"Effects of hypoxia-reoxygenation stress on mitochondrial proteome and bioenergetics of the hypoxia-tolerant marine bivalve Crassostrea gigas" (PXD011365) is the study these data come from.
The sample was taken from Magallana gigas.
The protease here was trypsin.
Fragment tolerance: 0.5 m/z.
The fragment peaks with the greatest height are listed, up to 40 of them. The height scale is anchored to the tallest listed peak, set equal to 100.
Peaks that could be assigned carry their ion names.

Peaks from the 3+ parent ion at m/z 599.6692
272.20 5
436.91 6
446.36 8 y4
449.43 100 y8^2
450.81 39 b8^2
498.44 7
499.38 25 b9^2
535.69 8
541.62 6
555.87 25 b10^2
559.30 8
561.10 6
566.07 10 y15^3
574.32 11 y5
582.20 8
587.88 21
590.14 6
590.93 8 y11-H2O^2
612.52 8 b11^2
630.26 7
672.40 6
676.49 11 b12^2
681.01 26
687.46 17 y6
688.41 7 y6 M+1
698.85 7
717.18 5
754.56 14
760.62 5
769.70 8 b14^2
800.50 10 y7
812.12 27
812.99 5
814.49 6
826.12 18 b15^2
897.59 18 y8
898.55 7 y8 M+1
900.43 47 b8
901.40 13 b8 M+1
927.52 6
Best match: TLRPMDDAPIIQSVIK, fairly high
Formula: C79H137N21O24S
Calculated monoisotopic mass: 1795.9866 Da
Precursor error: -0.5 ppm
Explained intensity: 67%
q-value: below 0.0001
Residues the ladder does not order: L2-A8, S13-V14